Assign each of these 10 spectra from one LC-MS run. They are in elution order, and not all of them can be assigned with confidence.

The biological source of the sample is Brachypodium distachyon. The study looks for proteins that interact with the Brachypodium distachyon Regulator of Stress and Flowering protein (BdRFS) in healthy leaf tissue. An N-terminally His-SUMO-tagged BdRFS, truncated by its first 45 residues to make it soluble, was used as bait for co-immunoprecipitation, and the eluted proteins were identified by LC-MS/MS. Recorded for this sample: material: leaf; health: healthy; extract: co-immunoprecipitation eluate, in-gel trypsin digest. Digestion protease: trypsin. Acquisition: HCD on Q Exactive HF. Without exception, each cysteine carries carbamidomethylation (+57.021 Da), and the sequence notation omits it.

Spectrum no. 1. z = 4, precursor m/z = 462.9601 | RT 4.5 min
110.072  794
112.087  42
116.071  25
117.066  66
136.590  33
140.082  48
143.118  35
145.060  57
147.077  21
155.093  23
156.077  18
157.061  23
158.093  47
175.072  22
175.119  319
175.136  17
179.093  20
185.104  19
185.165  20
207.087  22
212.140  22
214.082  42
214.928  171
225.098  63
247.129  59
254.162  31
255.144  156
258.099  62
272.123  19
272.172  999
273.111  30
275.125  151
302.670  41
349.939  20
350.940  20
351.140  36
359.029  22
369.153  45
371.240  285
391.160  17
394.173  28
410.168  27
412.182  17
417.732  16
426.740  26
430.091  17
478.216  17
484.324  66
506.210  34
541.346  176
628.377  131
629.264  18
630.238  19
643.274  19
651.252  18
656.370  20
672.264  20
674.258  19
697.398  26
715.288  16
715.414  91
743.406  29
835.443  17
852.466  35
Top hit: no peptide assigned

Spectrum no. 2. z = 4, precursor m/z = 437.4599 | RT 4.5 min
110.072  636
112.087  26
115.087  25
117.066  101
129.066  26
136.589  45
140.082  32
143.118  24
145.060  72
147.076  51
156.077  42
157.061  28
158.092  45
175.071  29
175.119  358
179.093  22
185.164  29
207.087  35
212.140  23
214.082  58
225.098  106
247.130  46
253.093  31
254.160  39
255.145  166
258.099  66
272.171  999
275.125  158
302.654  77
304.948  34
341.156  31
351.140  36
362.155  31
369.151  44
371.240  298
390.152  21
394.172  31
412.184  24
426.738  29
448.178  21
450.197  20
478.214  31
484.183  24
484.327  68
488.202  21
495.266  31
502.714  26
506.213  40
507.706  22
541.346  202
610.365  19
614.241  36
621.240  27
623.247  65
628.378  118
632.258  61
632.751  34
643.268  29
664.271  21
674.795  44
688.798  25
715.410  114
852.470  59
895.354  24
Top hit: no reliable match

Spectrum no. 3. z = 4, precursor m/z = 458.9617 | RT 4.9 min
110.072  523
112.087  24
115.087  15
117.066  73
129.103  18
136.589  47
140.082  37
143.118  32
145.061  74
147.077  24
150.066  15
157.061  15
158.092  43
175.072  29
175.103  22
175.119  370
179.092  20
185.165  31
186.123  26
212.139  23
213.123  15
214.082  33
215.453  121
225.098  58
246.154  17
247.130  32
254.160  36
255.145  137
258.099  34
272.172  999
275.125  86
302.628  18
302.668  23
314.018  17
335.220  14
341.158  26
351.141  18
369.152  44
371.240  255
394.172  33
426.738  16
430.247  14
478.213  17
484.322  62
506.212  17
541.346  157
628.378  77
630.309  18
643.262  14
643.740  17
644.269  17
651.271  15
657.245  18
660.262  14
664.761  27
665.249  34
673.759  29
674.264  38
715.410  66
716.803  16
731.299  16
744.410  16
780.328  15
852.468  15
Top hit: no confident match

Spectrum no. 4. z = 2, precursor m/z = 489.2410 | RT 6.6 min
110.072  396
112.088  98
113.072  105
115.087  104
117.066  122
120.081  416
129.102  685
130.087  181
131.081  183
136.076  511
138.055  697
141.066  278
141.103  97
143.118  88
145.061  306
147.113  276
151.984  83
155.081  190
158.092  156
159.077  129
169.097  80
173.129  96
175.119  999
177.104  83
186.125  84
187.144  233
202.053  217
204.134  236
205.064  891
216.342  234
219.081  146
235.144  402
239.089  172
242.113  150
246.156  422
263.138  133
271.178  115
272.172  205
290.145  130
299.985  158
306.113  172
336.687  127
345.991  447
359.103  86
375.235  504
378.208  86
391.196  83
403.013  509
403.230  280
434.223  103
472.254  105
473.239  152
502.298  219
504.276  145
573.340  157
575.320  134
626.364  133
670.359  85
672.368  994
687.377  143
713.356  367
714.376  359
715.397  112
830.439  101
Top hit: M[Oxidation]GTPALTS[Formyl]R, probability 80%; else M[Oxidation]GTPALT[Formyl]SR, probability 5%
Protein match: Serine hydroxymethyltransferase (LOC100843106, I1GNI8)
Fragment matches for the leading candidate: 175.119 y1 | 290.145 y2 | 391.196 y3 | 504.276 y4 | 575.320 y5 | 672.368 y6 | 336.687 y6++ | 830.439 y8 | 205.064 b2 | 306.113 b3 | 158.092 y1-NH3 | 378.208 y7-H2O++ | 141.066 b2-CH4SO | 242.113 b3-CH4SO | 112.088 R-NH3 immonium

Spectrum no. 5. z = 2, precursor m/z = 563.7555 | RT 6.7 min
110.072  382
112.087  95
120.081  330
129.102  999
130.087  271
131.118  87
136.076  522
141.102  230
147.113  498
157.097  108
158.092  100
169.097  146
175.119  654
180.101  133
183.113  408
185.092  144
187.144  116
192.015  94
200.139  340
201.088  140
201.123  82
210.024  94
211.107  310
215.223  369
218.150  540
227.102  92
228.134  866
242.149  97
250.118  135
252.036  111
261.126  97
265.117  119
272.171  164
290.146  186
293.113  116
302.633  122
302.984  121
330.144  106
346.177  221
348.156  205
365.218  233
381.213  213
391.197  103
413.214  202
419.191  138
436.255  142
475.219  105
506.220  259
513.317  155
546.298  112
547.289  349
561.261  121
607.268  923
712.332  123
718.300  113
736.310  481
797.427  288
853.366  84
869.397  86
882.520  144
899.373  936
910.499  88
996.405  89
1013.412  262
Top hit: none found

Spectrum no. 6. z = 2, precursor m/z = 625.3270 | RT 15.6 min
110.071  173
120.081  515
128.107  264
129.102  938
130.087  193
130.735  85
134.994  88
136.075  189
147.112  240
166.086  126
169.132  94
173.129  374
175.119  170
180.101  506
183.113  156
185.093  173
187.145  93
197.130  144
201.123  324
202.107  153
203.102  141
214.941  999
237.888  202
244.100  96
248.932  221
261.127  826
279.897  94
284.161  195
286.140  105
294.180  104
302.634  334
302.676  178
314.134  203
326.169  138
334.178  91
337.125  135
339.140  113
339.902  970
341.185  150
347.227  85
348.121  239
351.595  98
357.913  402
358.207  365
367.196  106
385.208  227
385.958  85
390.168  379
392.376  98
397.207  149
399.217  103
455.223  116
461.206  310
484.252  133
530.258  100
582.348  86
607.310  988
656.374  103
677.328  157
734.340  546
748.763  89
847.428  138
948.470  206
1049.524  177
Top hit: VTTTIGFGS[Formyl]PNK, probability 90%
Mods: formylation on S9 | Monoisotopic mass: 1248.6350 Da | Bond coverage: 8 of 11 | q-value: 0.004 | Protein match: transketolase (LOC100837200, I1H1V5)
Fragment matches: 147.112 y1 | 358.207 y3 | 530.258 y5 | 677.328 y6 | 734.340 y7 | 847.428 y8 | 948.470 y9 | 1049.524 y10 | 201.123 b2 | 129.102 y1-H2O | 130.087 y1-NH3 | 341.185 y3-NH3 | 455.223 y4-H2O | 183.113 b2-H2O | 284.161 b3-H2O | 385.208 b4-H2O | 173.129 a2 | 120.081 F immonium

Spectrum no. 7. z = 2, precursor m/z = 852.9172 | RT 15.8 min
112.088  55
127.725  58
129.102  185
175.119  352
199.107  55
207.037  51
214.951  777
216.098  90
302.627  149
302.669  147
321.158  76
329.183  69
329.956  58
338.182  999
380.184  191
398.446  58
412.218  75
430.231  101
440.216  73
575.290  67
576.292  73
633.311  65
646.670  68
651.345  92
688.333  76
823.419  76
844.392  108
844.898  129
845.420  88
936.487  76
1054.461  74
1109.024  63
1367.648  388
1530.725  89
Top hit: Q[Ammonia-loss]AKEEAEREIAEYR, probability 35%; else something unlisted, probability 65%
Fragment matches: 175.119 y1 | 338.182 y2 | 651.345 y5 | 936.487 y7 | 633.311 y10++ | 440.216 b4 | 1367.648 b12 | 1530.725 b13 | 321.158 y2-NH3 | 412.218 a4 | 844.392 prec-NH3++ | 329.183 internal AKE | 112.088 R-NH3 immonium | 844.898 prec-NH3++ 13C

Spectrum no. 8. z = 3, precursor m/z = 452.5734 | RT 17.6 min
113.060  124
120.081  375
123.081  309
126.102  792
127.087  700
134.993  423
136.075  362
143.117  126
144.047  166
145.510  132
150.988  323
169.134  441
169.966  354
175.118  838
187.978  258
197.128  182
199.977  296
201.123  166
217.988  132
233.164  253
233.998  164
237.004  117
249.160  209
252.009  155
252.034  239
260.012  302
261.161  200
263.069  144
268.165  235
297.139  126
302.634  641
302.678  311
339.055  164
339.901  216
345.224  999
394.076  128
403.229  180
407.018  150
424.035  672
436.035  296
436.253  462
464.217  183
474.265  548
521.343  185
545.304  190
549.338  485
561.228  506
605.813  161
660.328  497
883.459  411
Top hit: PVAPALM[Oxidation]DAAVER, probability 99%
Mods: oxidation on M7 | Monoisotopic mass: 1354.6915 Da | Bond coverage: 9 of 12 | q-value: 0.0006 | Protein match: Carbonic anhydrase (LOC100834303, A0A0Q3ISW1) | Peptide ends: one end was not made by the enzyme
Fragment matches: 175.118 y1 | 403.229 y3 | 474.265 y4 | 545.304 y5 | 660.328 y6 | 197.128 b2 | 268.165 b3 | 436.253 b5 | 549.338 b6 | 169.134 a2 | 521.343 a6

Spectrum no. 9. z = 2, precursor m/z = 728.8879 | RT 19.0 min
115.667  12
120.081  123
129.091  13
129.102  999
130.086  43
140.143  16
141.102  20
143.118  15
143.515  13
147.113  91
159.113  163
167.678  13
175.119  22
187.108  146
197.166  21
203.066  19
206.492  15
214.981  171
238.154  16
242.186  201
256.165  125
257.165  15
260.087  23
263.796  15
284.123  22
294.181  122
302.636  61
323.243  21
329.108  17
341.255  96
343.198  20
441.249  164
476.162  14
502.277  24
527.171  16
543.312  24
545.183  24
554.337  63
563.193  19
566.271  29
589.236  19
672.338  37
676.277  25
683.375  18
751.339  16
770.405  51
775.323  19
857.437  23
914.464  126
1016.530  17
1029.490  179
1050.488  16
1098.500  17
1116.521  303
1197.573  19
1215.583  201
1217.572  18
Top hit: KLVHLDLSN[Deamidated]CTR, probability 30%; else KLVGDDENVRPSK, probability 10%; else something unlisted, probability 60%
Fragment matches for the leading candidate: 175.119 y1 | 751.339 y6 | 1116.521 y9 | 1215.583 y10 | 242.186 b2 | 341.255 b3 | 1098.500 y9-H2O | 1197.573 y10-H2O | 323.243 b3-H2O | 502.277 b9-H2O++

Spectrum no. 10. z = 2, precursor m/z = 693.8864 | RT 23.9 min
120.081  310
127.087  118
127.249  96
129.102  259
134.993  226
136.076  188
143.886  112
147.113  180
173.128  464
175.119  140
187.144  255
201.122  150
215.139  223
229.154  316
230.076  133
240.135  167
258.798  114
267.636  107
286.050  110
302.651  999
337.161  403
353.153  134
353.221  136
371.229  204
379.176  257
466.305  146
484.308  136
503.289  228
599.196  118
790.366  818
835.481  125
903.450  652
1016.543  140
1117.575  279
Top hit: IGVTLLGS[Formyl]DGTGIR, probability 35%; else something unlisted, probability 65%
Fragment matches: 175.119 y1 | 503.289 y5 | 790.366 y8 | 903.450 y9 | 1016.543 y10 | 1117.575 y11 | 371.229 b4 | 484.308 b5 | 353.221 b4-H2O | 466.305 b5-H2O